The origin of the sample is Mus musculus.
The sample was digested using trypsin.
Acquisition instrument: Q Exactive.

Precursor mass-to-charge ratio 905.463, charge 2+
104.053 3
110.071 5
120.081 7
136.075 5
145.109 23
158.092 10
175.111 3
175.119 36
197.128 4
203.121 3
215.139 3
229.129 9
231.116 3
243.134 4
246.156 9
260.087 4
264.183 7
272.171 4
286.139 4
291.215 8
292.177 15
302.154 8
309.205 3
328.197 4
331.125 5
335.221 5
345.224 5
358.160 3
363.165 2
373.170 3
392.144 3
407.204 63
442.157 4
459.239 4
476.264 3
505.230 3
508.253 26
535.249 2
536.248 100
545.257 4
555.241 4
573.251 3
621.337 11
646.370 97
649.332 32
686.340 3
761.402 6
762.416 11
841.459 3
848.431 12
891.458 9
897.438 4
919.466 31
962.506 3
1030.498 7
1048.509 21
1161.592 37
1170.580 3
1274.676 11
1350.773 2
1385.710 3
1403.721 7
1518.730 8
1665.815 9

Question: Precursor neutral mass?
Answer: 1808.911 Da [(m/z − 1.00728) × 2].

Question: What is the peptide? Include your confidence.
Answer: [+144.1021]-FDEILEASDGIMVAR
Match confidence: confident

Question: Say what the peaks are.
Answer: 104.053 -> imm. M, 120.081 -> imm. F, 145.109 -> cleaved tag, 158.092 -> y1-NH3, 175.119 -> y1, 203.121 -> int MV-CO, 215.139 -> int EI-CO, 229.129 -> y2-NH3, 231.116 -> int MV, 243.134 -> int EI, 246.156 -> y2, 260.087 -> int SDG, 264.183 -> a1, 286.139 -> int DGI, 292.177 -> b1, 302.154 -> int GIM, 328.197 -> y3-NH3, 331.125 -> int ASDG, 345.224 -> y3, 358.160 -> int DEI, 373.170 -> int SDGI, 407.204 -> b2, 459.239 -> y4-NH3, 476.264 -> y4, 508.253 -> a3, 536.248 -> b3, 621.337 -> a4, 646.370 -> y6, 649.332 -> b4, 761.402 -> y7, 762.416 -> b5, 848.431 -> y8, 891.458 -> b6, 919.466 -> y9, 1030.498 -> y10-H2O, 1048.509 -> y10, 1161.592 -> y11, 1274.676 -> y12, 1385.710 -> y13-H2O, 1403.721 -> y13

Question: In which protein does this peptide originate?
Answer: Pyruvate kinase PKM (Pkm, P52480), residues 280 to 294.

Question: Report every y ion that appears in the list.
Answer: y1, y2, y3, y4, y6, y7, y8, y9, y10, y11, y12 and y13.